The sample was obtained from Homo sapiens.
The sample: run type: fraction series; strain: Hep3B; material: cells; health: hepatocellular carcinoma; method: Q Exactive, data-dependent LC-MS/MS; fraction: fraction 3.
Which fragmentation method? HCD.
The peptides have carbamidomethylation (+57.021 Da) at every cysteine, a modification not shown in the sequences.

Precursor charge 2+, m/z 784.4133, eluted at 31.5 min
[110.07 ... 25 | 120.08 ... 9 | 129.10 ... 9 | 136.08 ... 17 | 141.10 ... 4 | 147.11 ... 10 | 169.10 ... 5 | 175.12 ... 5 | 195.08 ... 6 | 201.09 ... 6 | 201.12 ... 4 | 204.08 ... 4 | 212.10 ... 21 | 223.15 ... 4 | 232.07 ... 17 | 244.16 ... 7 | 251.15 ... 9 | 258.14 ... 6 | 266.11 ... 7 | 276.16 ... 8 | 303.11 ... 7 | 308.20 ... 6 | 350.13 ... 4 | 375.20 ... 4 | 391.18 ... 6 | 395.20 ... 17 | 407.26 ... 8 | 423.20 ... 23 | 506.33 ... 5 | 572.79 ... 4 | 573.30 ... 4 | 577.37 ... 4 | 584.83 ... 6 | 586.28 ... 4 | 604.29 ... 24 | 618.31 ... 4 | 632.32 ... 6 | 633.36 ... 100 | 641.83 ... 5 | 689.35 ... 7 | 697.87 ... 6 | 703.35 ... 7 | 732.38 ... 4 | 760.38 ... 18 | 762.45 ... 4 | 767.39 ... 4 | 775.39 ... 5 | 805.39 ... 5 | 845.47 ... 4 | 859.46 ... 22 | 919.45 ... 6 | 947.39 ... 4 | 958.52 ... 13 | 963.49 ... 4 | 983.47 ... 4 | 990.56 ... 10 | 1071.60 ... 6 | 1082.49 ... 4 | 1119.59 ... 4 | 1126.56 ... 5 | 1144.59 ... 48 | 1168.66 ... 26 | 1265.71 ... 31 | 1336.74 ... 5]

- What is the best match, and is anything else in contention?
  ACAPPLVVAANIDEK
Chance of being right: 99%
Other possibilities: none close

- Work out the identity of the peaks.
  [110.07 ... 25 unassigned | 120.08 ... 9 unassigned | 129.10 ... 9 y(1)-H2O | 136.08 ... 17 unassigned | 141.10 ... 4 internal-AP-CO | 147.11 ... 10 y(1) | 169.10 ... 5 internal-AP | 175.12 ... 5 unassigned | 195.08 ... 6 unassigned | 201.09 ... 6 unassigned | 201.12 ... 4 unassigned | 204.08 ... 4 a(2) | 212.10 ... 21 unassigned | 223.15 ... 4 unassigned | 232.07 ... 17 b(2) | 244.16 ... 7 unassigned | 251.15 ... 9 unassigned | 258.14 ... 6 y(2)-H2O | 266.11 ... 7 unassigned | 276.16 ... 8 y(2) | 303.11 ... 7 b(3) | 308.20 ... 6 internal-PPL | 350.13 ... 4 unassigned | 375.20 ... 4 unassigned | 391.18 ... 6 y(3) | 395.20 ... 17 unassigned | 407.26 ... 8 internal-PPLV | 423.20 ... 23 unassigned | 506.33 ... 5 internal-PPLVV | 572.79 ... 4 unassigned | 573.30 ... 4 unassigned | 577.37 ... 4 internal-PPLVVA | 584.83 ... 6 y(11)²⁺ | 586.28 ... 4 unassigned | 604.29 ... 24 unassigned | 618.31 ... 4 y(5) | 632.32 ... 6 unassigned | 633.36 ... 100 y(12)²⁺ | 641.83 ... 5 unassigned | 689.35 ... 7 y(6) | 697.87 ... 6 unassigned | 703.35 ... 7 unassigned | 732.38 ... 4 unassigned | 760.38 ... 18 y(7) | 762.45 ... 4 unassigned | 767.39 ... 4 unassigned | 775.39 ... 5 unassigned | 805.39 ... 5 unassigned | 845.47 ... 4 unassigned | 859.46 ... 22 y(8) | 919.45 ... 6 unassigned | 947.39 ... 4 unassigned | 958.52 ... 13 y(9) | 963.49 ... 4 unassigned | 983.47 ... 4 unassigned | 990.56 ... 10 unassigned | 1071.60 ... 6 y(10) | 1082.49 ... 4 unassigned | 1119.59 ... 4 unassigned | 1126.56 ... 5 unassigned | 1144.59 ... 48 unassigned | 1168.66 ... 26 y(11) | 1265.71 ... 31 y(12) | 1336.74 ... 5 y(13)]